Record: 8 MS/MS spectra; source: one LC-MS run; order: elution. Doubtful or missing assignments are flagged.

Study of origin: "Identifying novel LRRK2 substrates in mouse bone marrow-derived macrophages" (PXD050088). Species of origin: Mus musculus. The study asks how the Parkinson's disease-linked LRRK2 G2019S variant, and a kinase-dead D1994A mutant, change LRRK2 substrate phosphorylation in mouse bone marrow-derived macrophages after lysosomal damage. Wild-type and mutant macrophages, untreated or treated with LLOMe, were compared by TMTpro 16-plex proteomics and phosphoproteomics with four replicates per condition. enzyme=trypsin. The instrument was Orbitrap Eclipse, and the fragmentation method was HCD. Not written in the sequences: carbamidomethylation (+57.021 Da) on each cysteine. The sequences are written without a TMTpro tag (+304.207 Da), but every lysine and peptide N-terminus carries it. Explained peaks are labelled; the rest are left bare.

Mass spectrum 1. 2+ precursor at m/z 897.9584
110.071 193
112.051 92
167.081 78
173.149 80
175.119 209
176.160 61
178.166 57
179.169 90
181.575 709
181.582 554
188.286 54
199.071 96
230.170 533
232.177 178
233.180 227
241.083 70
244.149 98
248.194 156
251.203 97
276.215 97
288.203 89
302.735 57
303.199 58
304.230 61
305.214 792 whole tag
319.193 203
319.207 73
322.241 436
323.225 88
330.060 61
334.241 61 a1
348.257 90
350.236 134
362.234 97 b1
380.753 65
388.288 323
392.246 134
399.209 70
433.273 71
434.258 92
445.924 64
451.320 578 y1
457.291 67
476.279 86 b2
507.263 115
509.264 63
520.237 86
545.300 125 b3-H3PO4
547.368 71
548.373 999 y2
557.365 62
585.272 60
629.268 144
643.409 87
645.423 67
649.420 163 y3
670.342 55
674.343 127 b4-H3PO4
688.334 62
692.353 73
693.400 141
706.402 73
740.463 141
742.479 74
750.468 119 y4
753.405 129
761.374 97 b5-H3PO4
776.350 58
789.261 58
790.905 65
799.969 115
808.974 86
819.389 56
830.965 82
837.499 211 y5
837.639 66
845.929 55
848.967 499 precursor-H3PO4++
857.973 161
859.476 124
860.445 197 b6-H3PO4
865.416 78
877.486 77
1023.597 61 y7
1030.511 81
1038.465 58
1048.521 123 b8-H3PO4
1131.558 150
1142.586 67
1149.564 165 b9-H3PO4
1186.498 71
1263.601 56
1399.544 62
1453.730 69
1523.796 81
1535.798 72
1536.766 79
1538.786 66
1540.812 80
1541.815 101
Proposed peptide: GNS(ph)ESVSTTPK
Certainty: fairly confident, 85%
Other candidates: GNSES(ph)VSTTPK (doubtful, 10%)
The peaks do not settle the modification site.

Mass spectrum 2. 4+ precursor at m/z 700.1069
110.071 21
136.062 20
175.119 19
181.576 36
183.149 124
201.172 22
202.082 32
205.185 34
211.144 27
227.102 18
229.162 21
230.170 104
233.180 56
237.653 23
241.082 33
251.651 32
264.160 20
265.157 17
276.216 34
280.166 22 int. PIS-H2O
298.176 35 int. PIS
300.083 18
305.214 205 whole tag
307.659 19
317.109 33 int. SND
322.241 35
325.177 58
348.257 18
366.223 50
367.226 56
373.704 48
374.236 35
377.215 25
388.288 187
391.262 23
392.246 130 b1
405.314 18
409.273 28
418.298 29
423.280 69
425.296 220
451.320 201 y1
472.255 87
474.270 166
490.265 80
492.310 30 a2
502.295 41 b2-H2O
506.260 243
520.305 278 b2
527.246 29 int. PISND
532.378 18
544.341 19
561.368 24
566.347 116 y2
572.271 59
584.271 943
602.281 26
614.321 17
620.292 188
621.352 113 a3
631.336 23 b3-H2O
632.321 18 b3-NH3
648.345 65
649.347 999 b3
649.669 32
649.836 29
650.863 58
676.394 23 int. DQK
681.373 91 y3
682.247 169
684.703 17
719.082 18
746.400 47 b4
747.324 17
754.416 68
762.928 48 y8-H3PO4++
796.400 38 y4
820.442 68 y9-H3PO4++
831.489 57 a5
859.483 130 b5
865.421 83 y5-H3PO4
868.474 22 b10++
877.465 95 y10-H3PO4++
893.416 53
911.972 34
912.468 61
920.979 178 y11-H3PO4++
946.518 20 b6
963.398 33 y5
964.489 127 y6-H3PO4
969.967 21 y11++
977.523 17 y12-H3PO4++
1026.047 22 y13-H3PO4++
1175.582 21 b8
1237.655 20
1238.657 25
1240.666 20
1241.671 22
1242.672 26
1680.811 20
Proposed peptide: SQEPISNDQKVS(ph)DDDK
Certainty: confident, 99%
Other candidates: none found

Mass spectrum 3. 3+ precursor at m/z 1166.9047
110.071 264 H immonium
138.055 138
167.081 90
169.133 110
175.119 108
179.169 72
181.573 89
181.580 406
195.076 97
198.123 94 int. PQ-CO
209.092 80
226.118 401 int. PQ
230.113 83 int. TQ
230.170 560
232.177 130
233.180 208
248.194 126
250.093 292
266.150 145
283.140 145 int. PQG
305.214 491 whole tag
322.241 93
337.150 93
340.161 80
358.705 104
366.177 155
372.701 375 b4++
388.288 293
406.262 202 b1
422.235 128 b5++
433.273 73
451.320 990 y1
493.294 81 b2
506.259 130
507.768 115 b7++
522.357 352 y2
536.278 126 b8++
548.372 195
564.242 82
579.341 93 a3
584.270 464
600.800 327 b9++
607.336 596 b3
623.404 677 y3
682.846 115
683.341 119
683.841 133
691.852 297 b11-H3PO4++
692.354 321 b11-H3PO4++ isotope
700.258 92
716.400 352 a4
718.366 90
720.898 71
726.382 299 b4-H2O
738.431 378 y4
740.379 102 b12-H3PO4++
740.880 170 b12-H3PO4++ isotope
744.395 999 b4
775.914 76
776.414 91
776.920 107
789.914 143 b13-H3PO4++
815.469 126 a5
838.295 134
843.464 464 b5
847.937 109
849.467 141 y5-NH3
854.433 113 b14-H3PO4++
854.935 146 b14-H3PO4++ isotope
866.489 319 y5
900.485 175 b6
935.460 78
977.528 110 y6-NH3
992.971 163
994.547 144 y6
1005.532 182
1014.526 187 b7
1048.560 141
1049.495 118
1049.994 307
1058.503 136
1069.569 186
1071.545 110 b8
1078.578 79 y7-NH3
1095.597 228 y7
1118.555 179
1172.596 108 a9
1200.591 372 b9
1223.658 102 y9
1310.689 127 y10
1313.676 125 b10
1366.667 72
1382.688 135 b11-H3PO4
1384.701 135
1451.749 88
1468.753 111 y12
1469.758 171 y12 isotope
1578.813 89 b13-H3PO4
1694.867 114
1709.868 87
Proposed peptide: TSNHVGNGEIS(ph)PVEPQGTSGATQQDTAK
Certainty: confident, 99%
Other candidates: none found

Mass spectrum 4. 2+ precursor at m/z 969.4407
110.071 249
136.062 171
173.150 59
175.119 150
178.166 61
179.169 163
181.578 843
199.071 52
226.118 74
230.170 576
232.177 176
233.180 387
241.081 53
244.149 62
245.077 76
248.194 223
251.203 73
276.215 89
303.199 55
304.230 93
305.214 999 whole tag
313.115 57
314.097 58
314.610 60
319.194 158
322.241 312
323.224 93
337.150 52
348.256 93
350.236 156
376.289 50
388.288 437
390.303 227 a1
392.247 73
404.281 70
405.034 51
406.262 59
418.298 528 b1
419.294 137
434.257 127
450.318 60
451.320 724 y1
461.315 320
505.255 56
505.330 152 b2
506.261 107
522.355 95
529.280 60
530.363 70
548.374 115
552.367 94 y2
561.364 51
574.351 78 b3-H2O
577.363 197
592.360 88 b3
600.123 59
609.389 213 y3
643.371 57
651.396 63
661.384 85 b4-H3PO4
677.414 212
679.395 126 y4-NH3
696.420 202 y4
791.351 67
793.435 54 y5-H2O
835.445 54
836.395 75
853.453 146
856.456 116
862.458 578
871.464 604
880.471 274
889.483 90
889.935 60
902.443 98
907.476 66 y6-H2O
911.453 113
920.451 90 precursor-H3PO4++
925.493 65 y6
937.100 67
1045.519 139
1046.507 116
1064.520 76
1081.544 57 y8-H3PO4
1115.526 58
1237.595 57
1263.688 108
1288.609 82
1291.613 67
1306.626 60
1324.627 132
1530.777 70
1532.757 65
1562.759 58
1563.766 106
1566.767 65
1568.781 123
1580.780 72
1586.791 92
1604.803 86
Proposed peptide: LSSS(ph)SS(ph)NDSGTK
Certainty: doubtful, 20%
Other candidates: LSSS(ph)S(ph)SNDSGTK (doubtful, 15%); LSSSS(ph)S(ph)NDSGTK (doubtful, 15%); LSSSSS(ph)NDS(ph)GTK (doubtful, 15%)
The peaks do not settle the modification site.

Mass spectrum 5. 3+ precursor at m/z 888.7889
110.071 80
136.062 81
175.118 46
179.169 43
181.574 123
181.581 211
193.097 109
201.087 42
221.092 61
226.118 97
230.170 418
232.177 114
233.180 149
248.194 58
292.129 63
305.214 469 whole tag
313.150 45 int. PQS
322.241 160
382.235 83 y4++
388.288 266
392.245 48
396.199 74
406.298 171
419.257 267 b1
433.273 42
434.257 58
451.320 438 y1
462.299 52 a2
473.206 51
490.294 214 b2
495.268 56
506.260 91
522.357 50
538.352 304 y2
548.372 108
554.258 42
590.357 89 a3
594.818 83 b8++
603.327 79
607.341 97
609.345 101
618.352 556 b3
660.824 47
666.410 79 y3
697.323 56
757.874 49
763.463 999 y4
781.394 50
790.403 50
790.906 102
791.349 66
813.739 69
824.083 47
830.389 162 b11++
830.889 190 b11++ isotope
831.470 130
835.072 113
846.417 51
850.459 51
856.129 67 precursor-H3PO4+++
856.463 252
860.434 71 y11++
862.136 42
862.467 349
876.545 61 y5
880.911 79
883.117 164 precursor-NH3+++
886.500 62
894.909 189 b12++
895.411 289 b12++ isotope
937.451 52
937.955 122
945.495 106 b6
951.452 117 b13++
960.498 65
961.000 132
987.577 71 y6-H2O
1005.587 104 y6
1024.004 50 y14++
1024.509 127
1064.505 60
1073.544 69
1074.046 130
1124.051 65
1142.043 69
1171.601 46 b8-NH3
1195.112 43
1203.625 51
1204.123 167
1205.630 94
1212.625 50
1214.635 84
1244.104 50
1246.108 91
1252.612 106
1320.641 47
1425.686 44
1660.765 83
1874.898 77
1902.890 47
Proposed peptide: NAQPTESRIY(ph)DEIPQSK
Certainty: confident, 99%
Other candidates: none found

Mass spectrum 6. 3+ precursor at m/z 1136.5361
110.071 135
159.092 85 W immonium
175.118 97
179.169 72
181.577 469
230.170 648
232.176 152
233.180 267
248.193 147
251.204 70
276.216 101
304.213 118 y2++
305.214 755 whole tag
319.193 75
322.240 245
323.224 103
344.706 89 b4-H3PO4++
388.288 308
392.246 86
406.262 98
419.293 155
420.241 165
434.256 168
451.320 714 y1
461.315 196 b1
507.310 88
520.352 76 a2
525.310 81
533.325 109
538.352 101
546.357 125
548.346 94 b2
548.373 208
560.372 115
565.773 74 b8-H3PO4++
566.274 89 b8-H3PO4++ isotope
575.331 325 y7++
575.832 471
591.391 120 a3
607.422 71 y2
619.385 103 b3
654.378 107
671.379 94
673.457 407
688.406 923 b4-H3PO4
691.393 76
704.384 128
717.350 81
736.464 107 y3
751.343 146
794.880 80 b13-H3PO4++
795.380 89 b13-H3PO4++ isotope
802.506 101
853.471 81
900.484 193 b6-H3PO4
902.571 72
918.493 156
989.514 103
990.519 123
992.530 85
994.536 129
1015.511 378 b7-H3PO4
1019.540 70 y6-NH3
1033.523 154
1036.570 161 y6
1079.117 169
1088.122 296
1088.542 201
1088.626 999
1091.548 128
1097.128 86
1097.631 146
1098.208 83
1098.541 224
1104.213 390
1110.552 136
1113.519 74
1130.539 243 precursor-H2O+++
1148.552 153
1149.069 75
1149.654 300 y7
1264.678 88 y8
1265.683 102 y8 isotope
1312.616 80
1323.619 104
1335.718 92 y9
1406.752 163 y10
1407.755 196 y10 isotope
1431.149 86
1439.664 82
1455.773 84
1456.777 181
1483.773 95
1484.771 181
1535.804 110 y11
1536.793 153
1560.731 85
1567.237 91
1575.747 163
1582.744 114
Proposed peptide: RSAS(ph)PDDDLGSSNWEAADLGNEERK
Certainty: fairly confident, 95%
Other candidates: none found

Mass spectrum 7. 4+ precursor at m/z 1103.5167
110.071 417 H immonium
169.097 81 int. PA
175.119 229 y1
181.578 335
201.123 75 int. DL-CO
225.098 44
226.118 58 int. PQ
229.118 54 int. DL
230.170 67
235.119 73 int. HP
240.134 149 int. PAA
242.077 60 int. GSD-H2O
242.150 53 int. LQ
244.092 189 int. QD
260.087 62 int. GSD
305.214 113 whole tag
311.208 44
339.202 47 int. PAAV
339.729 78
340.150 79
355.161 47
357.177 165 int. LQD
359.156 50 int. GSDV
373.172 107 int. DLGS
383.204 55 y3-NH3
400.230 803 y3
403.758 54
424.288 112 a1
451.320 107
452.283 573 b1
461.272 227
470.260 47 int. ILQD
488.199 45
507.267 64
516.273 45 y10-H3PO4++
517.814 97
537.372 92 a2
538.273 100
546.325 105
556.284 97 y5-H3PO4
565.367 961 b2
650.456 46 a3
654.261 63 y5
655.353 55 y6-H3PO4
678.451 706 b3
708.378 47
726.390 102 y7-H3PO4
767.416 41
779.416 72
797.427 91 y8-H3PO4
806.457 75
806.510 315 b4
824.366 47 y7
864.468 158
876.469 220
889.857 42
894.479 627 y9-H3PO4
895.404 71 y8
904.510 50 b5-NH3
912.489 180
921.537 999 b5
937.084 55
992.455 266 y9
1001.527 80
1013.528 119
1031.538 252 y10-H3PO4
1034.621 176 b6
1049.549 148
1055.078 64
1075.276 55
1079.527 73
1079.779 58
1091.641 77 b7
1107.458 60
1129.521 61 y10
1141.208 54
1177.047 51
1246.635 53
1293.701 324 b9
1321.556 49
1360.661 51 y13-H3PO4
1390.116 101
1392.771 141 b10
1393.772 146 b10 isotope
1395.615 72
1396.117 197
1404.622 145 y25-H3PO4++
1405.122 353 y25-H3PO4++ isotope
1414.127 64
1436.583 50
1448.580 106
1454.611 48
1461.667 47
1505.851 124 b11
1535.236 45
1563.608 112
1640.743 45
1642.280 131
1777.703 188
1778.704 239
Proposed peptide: FILQDLGSDVIPEDDEERGELYDDVDHPAAVSS(ph)PQR
Certainty: fairly confident, 85%
Other candidates: FILQDLGSDVIPEDDEERGELYDDVDHPAAVS(ph)SPQR (doubtful, 15%)
The peaks do not settle the modification site.

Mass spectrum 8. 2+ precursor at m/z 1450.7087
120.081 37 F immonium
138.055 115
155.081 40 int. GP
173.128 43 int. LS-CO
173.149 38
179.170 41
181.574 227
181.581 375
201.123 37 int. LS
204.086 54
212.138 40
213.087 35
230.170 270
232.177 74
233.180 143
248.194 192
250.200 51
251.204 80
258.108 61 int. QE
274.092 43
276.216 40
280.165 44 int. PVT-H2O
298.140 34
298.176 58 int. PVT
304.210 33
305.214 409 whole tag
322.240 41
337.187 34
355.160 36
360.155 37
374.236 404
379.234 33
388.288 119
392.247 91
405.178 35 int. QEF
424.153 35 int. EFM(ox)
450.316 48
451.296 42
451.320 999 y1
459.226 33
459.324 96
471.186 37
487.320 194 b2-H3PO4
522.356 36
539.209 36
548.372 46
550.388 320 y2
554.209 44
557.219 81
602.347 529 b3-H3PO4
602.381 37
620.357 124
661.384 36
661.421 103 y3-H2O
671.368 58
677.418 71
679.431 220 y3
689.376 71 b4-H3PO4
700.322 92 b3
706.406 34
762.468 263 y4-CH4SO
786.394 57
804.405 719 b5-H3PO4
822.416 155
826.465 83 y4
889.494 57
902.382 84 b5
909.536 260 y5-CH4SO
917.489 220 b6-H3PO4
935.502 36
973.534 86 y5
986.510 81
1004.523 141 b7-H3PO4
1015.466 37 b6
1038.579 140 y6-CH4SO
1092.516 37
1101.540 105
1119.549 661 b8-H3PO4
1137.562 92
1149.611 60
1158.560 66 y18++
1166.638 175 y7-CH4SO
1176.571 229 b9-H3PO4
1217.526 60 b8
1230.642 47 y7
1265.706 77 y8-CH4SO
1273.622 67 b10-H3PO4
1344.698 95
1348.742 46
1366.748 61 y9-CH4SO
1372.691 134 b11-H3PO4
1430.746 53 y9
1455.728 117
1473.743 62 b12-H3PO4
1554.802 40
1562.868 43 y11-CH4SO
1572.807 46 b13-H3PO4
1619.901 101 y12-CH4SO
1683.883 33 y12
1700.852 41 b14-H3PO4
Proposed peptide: S(ph)LDSDLSDGPVTVQEFM(ox)EVK
Certainty: confident, 98%
Other candidates: none found